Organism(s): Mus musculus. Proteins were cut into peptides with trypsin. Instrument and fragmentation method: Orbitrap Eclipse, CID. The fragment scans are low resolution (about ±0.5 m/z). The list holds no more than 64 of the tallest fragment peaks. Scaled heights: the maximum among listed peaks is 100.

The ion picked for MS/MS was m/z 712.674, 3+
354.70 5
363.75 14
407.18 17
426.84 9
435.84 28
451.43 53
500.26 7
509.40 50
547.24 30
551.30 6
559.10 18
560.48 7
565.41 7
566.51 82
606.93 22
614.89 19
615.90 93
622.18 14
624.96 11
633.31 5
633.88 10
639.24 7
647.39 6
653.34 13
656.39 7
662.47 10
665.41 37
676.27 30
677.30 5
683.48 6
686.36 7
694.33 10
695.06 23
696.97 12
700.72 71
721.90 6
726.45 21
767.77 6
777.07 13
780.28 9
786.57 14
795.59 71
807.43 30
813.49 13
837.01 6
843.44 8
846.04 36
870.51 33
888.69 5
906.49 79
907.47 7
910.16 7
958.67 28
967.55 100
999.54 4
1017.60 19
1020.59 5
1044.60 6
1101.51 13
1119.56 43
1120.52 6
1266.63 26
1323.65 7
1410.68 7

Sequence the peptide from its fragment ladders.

The precursor at m/z 712.674, charge 3+, has a neutral mass of 2135.000 Da.

With water plus a proton (19.018) as the starting point, the y ladder from the C-terminus reads:
y1 451.43: +432.41 = K(+304.21)
y2 566.51: +115.08 = D
y3 726.45: +159.94 = C(+57.02)
y4 813.49: +87.04 = S
y5 870.51: +57.02 = G
y6 1017.60: +147.09 = F
The whole peptide (MH+) lies 1118.41 above the last y ion, matching a gap that this step does not resolve

b series, reading in from the N-terminus, initial value a proton (1.007):
b? 547.24: +546.23 = maybe K(+304.21) + N; order not shown
b? 694.33: +147.09 = F
b? 807.43: +113.10 = L/I
b? 906.49: +99.06 = V
b? 1020.59: +114.10 = N
b? 1119.56: +98.97 = V
b? 1266.63: +147.07 = F
b? 1323.65: +57.02 = G
b? 1410.68: +87.03 = S
Remainder from the last b ion to MH+ minus water: 707.32 = a gap that this step does not resolve

Partial sequence: [546.23]FLVNVFGSC(cam)DK(tmtpro). L is written for L/I.

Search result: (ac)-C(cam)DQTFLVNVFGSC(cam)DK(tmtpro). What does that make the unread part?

Gap 546.23 -> (ac)-C(cam)DQT (546.174)
Calculated mass 2134.999 Da; observed 2135.000 Da.

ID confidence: very high
Explained peaks: 363.75 y3^2+, 407.18 y4^2+, 435.84 y5^2+, 451.43 y1, 509.40 y6^2+, 547.24 b4, 551.30 b9-18^2+, 559.10 y7^2+, 560.48 b9^2+, 566.51 y2, 606.93 y8-18^2+, 615.90 y8^2+, 624.96 b10-18^2+, 633.88 b10^2+, 653.34 b11-18^2+, 656.39 y9-18^2+, 662.47 b11^2+, 665.41 y9^2+, 676.27 b5-18, 694.33 b5, 696.97 b12-18^2+, 721.90 y10^2+, 726.45 y3, 777.07 b13-18^2+, 795.59 y11^2+, 807.43 b6, 813.49 y4, 837.01 y12-18^2+, 843.44 b14^2+, 846.04 y12^2+, 870.51 y5, 906.49 b7, 907.47 b7 isotope, 910.16 y13^2+, 958.67 y14-18^2+, 967.55 y14^2+, 999.54 y6-18, 1017.60 y6, 1020.59 b8, 1119.56 b9, 1120.52 b9 isotope, 1266.63 b10, 1323.65 b11, 1410.68 b12